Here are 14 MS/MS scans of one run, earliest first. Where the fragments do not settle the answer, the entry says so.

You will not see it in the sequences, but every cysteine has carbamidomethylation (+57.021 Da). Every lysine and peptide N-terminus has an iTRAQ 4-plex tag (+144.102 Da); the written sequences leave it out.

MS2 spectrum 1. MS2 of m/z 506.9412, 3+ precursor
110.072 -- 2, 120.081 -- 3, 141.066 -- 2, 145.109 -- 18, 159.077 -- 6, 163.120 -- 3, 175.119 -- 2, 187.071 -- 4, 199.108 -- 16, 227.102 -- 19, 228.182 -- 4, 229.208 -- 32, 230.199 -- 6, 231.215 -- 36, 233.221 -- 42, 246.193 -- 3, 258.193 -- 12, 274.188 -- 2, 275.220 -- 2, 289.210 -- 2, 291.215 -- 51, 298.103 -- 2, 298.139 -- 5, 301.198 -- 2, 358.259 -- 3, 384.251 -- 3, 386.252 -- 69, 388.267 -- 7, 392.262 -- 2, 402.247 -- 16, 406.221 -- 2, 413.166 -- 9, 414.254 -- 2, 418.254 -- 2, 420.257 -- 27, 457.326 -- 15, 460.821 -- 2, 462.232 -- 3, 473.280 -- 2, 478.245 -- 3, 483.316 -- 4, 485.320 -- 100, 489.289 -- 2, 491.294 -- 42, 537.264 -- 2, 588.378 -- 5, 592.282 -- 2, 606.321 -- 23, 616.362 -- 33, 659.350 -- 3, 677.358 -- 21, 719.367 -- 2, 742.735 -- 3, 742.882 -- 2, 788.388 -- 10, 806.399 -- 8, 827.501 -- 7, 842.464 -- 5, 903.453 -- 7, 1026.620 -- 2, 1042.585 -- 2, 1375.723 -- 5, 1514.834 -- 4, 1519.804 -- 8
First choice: IQVMPEADAEK
Probability correct: 99%
Other possibilities: none close
Formula: C60[13C]6H111N15[15N]2O21S
Species: Neisseria gonorrhoeae
Peaks accounted for: y1 = 291.215 | y2 = 420.257 | y3 = 491.294 | y4 = 606.321 | y5 = 677.358 | y6 = 806.399 | y7 = 903.453 | b1 = 258.193 | b2 = 386.252 | b3 = 485.320 | b4 = 616.362 | y1-NH3 = 274.188 | y2-H2O = 402.247 | y3-H2O = 473.280 | y5-H2O = 659.350 | y6-H2O = 788.388 | a1 = 230.199 | a2 = 358.259 | a3 = 457.326 | internal AD-CO = 159.077 | internal AD = 187.071 | internal PE-CO = 199.108 | internal PE = 227.102 | internal PEA = 298.139 | internal PEAD = 413.166 | whole tag = 145.109

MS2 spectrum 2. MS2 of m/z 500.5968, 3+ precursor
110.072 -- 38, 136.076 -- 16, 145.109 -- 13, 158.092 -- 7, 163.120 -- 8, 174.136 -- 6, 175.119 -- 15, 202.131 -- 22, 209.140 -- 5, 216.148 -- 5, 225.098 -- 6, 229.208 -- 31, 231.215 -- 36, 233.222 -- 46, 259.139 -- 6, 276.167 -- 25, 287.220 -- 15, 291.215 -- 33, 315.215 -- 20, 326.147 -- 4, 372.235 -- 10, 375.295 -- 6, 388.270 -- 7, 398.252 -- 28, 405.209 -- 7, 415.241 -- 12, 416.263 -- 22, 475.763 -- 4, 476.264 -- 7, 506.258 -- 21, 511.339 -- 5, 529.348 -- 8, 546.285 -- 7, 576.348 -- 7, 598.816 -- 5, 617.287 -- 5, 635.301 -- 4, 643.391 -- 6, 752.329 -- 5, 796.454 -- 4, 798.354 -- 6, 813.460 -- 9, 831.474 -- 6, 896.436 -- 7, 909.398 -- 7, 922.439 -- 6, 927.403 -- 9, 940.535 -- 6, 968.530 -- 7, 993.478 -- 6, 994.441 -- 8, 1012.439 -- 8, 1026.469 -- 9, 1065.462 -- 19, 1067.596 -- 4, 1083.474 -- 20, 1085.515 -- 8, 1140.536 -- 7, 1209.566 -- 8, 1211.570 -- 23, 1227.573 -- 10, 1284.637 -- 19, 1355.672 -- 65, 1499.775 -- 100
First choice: AAQMVQEGLDK plus a sodium ion in place of a proton (+21.982 Da), site not determined
Probability correct: 25%
Other possibilities: none close
Peaks accounted for: y1 = 291.215 | y4 = 576.348 | y10 = 1284.637 | b1 = 216.148 | b3 = 415.241 | b4 = 546.285 | b10 = 1209.566 | prec = 1499.775 | whole tag = 145.109

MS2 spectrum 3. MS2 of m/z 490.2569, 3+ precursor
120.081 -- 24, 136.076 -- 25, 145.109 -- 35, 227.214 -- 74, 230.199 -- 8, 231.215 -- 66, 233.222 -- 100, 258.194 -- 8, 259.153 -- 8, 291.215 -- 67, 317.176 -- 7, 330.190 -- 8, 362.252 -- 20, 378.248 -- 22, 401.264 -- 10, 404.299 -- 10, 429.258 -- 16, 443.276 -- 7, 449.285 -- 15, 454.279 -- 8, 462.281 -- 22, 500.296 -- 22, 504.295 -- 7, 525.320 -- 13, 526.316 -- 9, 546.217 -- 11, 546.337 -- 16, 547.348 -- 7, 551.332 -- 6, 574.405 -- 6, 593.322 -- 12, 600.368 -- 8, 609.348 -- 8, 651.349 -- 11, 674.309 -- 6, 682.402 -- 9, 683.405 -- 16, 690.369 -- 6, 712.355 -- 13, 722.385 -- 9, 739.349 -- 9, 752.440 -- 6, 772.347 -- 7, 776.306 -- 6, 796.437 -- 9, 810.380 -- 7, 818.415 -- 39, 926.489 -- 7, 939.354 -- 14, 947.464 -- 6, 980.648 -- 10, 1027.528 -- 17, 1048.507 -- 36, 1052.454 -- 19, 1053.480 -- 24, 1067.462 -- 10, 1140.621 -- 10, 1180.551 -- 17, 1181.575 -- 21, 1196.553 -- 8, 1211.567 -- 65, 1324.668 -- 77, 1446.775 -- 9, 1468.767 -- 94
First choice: LYTEAAEYAK and a sodium ion in place of a proton (+21.982 Da), position not fixed by the fragments
Probability correct: 90%
Other possibilities: none close
Peaks accounted for: y1 = 291.215 | y2 = 362.252 | y3 = 525.320 | y6 = 818.415 | y7 = 947.464 | y8 = 1048.507 | y9 = 1211.567 | b1 = 258.194 | b4 = 651.349 | b5 = 722.385 | b3-H2O = 504.295 | a1 = 230.199 | imm Y = 136.076 | whole tag = 145.109

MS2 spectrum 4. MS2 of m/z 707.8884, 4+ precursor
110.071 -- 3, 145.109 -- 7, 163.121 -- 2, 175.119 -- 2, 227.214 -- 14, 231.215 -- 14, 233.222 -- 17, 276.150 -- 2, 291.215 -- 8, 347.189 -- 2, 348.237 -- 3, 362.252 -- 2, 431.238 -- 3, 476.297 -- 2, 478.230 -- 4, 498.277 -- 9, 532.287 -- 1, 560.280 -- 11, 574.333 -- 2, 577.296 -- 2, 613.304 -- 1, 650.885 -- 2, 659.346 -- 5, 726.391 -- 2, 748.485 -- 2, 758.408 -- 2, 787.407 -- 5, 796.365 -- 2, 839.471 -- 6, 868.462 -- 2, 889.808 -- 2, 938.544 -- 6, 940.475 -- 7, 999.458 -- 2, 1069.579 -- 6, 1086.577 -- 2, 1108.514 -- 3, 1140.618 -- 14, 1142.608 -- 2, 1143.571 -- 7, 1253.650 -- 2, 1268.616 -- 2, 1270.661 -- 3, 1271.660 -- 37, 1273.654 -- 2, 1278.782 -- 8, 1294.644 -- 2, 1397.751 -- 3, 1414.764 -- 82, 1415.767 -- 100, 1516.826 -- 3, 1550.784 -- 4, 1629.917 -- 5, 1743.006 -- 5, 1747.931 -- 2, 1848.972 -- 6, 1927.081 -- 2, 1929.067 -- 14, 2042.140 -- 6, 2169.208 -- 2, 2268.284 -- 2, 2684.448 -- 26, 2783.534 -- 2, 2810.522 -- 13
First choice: GTQEVQLGEILTDKEENAKK, carrying a sodium ion in place of a proton (+21.982 Da) at an undetermined site
Probability correct: 90%
Other possibilities: none close
Species: Neisseria gonorrhoeae
Peaks accounted for: y1 = 291.215 | y4 = 748.485 | y7 = 1278.782 | y8 = 1415.767 | y9 = 1516.826 | y10 = 1629.917 | y11 = 1743.006 | y13 = 1929.067 | y14 = 2042.140 | b3 = 431.238 | b4 = 560.280 | b5 = 659.346 | b6 = 787.407 | b13 = 1550.784 | y8-H2O = 1397.751 | b8-NH3 = 940.475 | a4 = 532.287 | whole tag = 145.109

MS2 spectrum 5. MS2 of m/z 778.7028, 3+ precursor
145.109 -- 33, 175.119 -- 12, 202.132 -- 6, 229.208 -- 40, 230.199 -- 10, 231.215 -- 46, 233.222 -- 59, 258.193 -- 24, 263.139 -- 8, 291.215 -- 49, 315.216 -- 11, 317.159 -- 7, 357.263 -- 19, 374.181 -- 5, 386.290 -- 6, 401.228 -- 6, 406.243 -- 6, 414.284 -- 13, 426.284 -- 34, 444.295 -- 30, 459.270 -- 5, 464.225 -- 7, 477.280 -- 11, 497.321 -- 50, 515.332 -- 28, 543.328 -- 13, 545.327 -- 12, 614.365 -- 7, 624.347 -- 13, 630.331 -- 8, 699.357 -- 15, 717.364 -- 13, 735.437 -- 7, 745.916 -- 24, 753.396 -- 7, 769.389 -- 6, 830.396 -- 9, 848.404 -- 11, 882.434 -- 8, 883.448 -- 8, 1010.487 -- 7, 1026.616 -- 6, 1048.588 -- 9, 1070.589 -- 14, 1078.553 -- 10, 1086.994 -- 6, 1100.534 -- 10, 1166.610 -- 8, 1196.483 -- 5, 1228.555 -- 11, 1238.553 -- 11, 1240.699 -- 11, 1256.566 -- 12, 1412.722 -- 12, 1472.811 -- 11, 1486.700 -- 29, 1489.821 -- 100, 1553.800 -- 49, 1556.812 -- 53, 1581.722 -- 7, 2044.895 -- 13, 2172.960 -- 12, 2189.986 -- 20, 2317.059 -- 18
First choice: no peptide assigned

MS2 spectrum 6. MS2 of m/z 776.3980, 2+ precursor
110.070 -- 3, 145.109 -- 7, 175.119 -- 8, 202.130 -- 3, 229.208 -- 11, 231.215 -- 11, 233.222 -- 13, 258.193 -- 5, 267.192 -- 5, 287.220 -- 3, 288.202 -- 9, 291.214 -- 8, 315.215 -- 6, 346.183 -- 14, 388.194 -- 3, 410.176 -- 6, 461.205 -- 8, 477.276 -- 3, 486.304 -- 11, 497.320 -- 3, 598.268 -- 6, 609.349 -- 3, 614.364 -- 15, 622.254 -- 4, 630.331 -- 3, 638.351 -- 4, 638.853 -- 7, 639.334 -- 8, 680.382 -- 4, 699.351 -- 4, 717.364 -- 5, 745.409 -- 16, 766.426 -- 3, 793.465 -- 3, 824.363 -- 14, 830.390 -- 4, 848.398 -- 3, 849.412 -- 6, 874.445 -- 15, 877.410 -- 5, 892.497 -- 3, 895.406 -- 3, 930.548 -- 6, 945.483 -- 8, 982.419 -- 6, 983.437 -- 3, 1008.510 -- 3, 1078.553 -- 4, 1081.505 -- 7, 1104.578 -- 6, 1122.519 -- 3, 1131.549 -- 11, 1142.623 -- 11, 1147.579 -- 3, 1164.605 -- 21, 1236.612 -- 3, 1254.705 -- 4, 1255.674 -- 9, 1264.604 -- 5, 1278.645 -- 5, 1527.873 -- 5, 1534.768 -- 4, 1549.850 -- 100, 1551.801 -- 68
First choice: QDPDIIMVGEIR with a sodium ion in place of a proton (+21.982 Da); the site is not settled
Probability correct: 40%
Other possibilities: none close
Peaks accounted for: y1 = 175.119 | y2 = 288.202 | y8 = 930.548 | y10 = 1164.605 | b2 = 388.194 | b4 = 622.254 | b10 = 1264.604 | y10-NH3 = 1147.579 | prec = 1551.801 | whole tag = 145.109

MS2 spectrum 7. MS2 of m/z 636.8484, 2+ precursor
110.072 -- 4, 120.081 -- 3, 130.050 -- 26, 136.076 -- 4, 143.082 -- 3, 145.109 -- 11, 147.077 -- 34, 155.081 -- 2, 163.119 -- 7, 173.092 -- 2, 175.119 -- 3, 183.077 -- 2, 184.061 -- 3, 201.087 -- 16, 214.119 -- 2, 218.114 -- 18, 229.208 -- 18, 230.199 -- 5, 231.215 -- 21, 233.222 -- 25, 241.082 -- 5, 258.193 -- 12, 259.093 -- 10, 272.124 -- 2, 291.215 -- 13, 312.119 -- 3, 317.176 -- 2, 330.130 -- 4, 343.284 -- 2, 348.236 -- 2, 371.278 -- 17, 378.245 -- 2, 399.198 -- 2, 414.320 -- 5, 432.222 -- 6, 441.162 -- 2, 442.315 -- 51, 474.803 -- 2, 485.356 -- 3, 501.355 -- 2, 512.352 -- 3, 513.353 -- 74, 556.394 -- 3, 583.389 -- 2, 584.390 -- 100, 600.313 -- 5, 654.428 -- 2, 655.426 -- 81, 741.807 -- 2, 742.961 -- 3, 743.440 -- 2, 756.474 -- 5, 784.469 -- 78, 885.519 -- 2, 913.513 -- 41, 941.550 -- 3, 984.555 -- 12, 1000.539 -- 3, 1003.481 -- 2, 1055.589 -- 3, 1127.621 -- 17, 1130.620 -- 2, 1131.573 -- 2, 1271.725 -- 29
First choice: LLAAAAEEAAAQ
Probability correct: 99%
Other possibilities: none close
Formula: C52[13C]3H93N14[15N]O19
Species: Neisseria gonorrhoeae
Peaks accounted for: y1 = 147.077 | y2 = 218.114 | b1 = 258.193 | b2 = 371.278 | b3 = 442.315 | b4 = 513.353 | b5 = 584.390 | b6 = 655.426 | b7 = 784.469 | b8 = 913.513 | b9 = 984.555 | b10 = 1055.589 | y1-NH3 = 130.050 | y2-NH3 = 201.087 | y3-NH3 = 272.124 | a1 = 230.199 | a2 = 343.284 | a3 = 414.320 | a4 = 485.356 | a5 = 556.394 | a7 = 756.474 | a8 = 885.519 | internal AA = 143.082 | internal AAA = 214.119 | internal EE-H2O = 241.082 | internal EE = 259.093 | internal AEE-H2O = 312.119 | internal AEE = 330.130 | whole tag = 145.109

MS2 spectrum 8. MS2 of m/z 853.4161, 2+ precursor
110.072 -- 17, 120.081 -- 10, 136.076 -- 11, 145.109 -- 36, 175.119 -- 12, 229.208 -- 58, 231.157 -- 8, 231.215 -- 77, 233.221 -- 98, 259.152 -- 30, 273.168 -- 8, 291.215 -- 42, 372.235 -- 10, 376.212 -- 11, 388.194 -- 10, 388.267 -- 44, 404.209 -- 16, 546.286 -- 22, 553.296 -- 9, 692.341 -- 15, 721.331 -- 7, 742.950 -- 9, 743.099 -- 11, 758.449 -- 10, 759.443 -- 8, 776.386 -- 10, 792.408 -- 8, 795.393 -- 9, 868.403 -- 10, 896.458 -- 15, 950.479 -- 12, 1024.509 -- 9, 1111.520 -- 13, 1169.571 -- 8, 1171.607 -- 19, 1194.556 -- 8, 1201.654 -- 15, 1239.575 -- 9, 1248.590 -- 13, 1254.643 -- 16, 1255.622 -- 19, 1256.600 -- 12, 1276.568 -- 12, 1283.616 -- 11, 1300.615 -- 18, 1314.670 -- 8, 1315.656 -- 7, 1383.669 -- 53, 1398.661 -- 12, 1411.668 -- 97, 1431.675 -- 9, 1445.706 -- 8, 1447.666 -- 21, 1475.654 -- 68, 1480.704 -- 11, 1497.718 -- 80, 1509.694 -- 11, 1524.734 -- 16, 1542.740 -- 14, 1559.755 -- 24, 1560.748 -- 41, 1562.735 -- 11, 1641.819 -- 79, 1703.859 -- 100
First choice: not identified

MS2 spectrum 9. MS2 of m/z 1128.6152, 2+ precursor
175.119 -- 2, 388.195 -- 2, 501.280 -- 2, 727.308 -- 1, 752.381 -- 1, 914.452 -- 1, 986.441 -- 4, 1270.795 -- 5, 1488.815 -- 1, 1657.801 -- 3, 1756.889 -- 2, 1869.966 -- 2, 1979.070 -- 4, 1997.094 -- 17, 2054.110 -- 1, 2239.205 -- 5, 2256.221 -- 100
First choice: DQIHNPDLIYPGQVLVLR with a sodium ion in place of a proton (+21.982 Da); the site is not settled
Probability correct: 90%
Other possibilities: none close
Peaks accounted for: y1 = 175.119 | y11 = 1270.795 | y17 = 1997.094 | b2 = 388.195 | b3 = 501.280 | b5 = 752.381 | b7 = 986.441 | b13 = 1657.801 | b14 = 1756.889 | b15 = 1869.966 | y17-H2O = 1979.070 | prec = 2256.221

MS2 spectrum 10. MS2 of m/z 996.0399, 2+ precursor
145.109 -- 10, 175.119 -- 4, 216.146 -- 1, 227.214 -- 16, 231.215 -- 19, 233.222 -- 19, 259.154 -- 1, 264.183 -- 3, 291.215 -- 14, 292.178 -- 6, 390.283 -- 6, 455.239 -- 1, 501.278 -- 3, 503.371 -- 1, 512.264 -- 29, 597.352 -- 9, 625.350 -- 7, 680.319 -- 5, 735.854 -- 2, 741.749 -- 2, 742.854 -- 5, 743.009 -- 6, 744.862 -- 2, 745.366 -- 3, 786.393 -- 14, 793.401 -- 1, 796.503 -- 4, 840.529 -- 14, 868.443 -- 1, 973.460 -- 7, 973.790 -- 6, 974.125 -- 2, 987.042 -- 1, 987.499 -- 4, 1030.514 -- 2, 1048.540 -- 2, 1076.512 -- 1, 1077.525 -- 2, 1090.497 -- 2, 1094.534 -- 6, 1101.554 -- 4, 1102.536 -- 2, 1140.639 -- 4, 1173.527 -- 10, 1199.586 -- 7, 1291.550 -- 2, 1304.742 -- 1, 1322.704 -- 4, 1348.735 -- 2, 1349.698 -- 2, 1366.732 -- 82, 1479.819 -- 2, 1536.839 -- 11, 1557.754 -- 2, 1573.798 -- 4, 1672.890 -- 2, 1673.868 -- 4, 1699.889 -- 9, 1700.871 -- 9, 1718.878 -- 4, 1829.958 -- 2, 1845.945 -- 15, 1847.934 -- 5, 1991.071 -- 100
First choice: FYGIPENADTITLVK plus a sodium ion in place of a proton (+21.982 Da), site not determined
Probability correct: 90%
Other possibilities: none close
Species: Neisseria gonorrhoeae
Peaks accounted for: y1 = 291.215 | y2 = 390.283 | y3 = 503.371 | y9 = 1140.639 | y11 = 1366.732 | y12 = 1479.819 | y13 = 1536.839 | y14 = 1699.889 | b1 = 292.178 | b2 = 455.239 | b3 = 512.264 | b4 = 625.350 | b9 = 1173.527 | b14 = 1700.871 | y11-H2O = 1348.735 | y11-NH3 = 1349.698 | a1 = 264.183 | a4 = 597.352 | prec-H2O 2+ = 987.042 | prec = 1991.071 | whole tag = 145.109

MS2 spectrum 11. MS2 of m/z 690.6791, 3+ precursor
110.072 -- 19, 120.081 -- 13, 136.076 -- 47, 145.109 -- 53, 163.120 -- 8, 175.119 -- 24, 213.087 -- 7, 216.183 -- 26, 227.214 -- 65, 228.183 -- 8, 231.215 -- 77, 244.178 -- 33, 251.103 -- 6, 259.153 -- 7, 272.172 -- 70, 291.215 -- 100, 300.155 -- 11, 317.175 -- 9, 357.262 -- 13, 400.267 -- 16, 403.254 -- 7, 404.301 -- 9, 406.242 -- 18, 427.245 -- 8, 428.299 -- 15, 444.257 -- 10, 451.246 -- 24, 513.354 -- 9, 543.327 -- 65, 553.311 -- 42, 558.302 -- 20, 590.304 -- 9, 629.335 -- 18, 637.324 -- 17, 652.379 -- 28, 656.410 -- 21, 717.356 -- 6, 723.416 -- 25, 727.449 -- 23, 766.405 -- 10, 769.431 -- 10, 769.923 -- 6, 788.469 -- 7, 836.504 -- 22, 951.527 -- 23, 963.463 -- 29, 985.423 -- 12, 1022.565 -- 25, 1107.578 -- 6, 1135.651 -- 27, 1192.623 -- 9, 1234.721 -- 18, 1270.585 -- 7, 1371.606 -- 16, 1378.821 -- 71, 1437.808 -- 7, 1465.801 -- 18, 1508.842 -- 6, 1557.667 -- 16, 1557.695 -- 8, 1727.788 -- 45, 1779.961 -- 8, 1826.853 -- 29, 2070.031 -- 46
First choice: VVGIGETGLDYYWCK and a sodium ion in place of a proton (+21.982 Da), position not fixed by the fragments
Probability correct: 90%
Other possibilities: none close
Species: Neisseria gonorrhoeae
Peaks accounted for: y1 = 291.215 | y2 = 451.246 | y3 = 637.324 | y5 = 963.463 | y9 = 1371.606 | y11 = 1557.667 | y13 = 1727.788 | y14 = 1826.853 | b1 = 244.178 | b3 = 400.267 | b4 = 513.354 | b10 = 1107.578 | a1 = 216.183 | prec = 2070.031 | internal IGE = 300.155 | imm Y = 136.076 | whole tag = 145.109

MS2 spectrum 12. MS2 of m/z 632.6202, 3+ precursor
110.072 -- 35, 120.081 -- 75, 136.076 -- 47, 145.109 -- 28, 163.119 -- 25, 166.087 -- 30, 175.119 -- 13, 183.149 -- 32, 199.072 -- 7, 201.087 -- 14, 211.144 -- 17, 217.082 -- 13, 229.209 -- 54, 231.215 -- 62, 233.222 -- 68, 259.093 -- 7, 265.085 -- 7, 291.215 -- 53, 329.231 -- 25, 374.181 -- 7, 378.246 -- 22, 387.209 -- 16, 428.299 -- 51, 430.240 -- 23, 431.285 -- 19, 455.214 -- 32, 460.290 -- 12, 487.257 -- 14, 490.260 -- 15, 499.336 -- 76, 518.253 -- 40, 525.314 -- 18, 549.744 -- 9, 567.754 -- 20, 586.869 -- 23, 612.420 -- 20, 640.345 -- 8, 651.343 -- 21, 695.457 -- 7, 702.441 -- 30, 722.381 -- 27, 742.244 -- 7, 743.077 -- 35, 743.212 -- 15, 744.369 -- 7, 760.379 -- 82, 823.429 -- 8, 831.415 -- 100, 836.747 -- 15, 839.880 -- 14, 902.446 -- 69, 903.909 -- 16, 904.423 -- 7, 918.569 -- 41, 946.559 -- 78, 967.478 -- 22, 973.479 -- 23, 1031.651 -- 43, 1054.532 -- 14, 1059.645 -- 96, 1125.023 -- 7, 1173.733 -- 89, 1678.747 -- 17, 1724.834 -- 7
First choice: QNMIEAAAEASEELMD
Probability correct: 85%
Other possibilities: none close
Formula: C74[13C]3H126N19[15N]O31S2
Species: Neisseria gonorrhoeae
Peaks accounted for: y2 = 265.085 | b2 = 387.209 | b3 = 518.253 | b5 = 760.379 | b6 = 831.415 | b7 = 902.446 | b8 = 973.479 | a3 = 490.260 | whole tag = 145.109

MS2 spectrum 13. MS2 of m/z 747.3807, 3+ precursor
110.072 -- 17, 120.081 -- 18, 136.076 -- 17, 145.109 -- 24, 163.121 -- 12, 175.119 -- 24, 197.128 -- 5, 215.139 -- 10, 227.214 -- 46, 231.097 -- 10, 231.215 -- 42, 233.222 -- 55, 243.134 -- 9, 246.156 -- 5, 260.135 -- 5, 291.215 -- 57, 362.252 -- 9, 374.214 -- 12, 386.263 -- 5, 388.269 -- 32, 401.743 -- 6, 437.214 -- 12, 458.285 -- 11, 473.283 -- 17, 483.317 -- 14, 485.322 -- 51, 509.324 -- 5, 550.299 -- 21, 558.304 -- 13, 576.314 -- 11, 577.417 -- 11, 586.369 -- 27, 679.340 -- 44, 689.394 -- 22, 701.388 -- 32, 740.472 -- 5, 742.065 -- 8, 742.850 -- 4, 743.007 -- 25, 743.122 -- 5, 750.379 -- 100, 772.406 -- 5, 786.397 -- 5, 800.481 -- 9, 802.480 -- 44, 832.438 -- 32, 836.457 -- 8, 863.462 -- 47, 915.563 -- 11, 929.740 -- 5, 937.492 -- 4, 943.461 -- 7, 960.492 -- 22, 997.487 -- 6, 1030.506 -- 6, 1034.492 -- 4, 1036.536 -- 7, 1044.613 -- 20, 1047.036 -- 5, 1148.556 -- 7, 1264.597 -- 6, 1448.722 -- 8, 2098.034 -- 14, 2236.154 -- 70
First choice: YELEALIDGMQMDLVQAR isolated at M+1
Probability correct: 99%
Other possibilities: none close
Formula: C94[13C]3H159N24[15N]O31S2
Peaks accounted for: y1 = 175.119 | y2 = 246.156 | y3 = 374.214 | y4 = 473.283 | y5 = 586.369 | y6 = 701.388 | y7 = 832.438 | y8 = 960.492 | y10 = 1148.556 | b2 = 437.214 | b3 = 550.299 | b4 = 679.340 | b5 = 750.379 | b6 = 863.462 | y8-NH3 = 943.461 | imm Y = 136.076 | whole tag = 145.109

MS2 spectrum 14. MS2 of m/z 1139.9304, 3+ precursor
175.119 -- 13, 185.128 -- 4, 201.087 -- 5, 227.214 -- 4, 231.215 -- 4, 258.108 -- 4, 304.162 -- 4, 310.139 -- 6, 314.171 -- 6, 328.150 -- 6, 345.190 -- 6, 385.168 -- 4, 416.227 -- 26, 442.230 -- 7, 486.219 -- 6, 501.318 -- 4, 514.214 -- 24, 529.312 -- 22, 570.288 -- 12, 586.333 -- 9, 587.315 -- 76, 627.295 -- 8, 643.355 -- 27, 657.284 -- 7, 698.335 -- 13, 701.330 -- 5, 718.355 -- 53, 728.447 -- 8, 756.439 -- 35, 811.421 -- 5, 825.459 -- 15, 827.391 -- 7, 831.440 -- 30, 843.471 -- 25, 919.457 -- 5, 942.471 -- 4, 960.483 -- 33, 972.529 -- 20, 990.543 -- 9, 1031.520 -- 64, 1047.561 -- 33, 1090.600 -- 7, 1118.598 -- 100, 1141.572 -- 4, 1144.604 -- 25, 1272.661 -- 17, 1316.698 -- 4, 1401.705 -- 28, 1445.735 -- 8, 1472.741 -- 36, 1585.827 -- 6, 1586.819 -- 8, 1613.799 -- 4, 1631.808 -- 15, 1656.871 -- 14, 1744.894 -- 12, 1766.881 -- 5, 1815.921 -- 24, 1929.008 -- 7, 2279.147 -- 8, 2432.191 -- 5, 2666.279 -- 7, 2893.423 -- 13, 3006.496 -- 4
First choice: EAALGGLSFGAP[Oxidation]TEGEIAIAEQIAEIMPSVER isolated at M+1
Probability correct: 90%
Other possibilities: none close
Formula: C146[13C]3H242N37[15N]O51S
Species: Neisseria gonorrhoeae
Peaks accounted for: y1 = 175.119 | y2 = 304.162 | y5 = 587.315 | y6 = 718.355 | y7 = 831.440 | y8 = 960.483 | y9 = 1031.520 | y10 = 1144.604 | y11 = 1272.661 | y12 = 1401.705 | y13 = 1472.741 | y14 = 1585.827 | y15 = 1656.871 | b2 = 345.190 | b3 = 416.227 | b4 = 529.312 | b5 = 586.333 | b6 = 643.355 | b7 = 756.439 | b8 = 843.471 | b9 = 990.543 | b10 = 1047.561 | b11 = 1118.598 | y5-NH3 = 570.288 | y6-NH3 = 701.330 | y8-H2O = 942.471 | y21-NH3 2+ = 1141.572 | b8-H2O = 825.459 | b9-H2O = 972.529 | a4 = 501.318 | a7 = 728.447 | a11 = 1090.600 | internal AL = 185.128 | internal AE = 201.087 | internal EQ = 258.108 | internal EIA = 314.171 | internal IAEQ = 442.230 | y14 M+1 = 1586.819

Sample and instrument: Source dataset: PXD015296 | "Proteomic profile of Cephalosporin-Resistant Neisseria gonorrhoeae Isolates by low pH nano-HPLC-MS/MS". The sample analysed here came from Neisseria gonorrhoeae. Experimental condition: material: cells; medium: GC agar; time: 20 h growth; extract: whole-cell lysate, tryptic peptides; itraq channels: reference strain ATCC 49226 (114) and three cephalosporin-resistant clinical isolates (115, 116, 117). Digest: trypsin. For these measurements the instrument was Q Exactive.